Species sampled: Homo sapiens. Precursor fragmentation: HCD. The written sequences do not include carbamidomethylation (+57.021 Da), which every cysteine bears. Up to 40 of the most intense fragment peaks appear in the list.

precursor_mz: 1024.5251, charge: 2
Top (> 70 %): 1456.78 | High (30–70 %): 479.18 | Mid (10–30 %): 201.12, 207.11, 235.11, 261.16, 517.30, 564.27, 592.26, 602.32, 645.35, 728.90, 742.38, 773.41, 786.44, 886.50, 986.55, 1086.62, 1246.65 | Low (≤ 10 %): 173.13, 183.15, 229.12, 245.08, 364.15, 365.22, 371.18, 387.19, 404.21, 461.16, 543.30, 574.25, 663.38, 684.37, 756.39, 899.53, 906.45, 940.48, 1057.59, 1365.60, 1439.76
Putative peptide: SFEDLPLCSILQQIQEK (confidence 99%)
PTMs: only the fixed ones | Formula: C90H146N22O30S | Calculated mass: 2047.0296 Da | Matched intensity: 79% | Bond coverage: 11 of 16 | Protein: Myb-binding protein 1A (MYBBP1A, Q9BQG0) | Location: 102-118 | Neutral mass: 2047.036 Da
Ion assignments: 173.13 (int(SI-CO)) | 201.12 (int(SI)) | 207.11 (a2) | 229.12 (int(DL)) | 235.11 (b2) | 245.08 (int(ED)) | 364.15 (b3) | 371.18 (int(PLC)) | 387.19 (y3-NH3) | 404.21 (y3) | 461.16 (b4-H2O) | 479.18 (b4) | 517.30 (y4) | 564.27 (a5) | 574.25 (b5-H2O) | 592.26 (b5) | 645.35 (y5) | 684.37 (int(PLCSIL)) | 728.90 (y12++) | 756.39 (y6-NH3) | 773.41 (y6) | 886.50 (y7) | 1086.62 (y9) | 1246.65 (y10) | 1439.76 (y12-NH3) | 1456.78 (y12)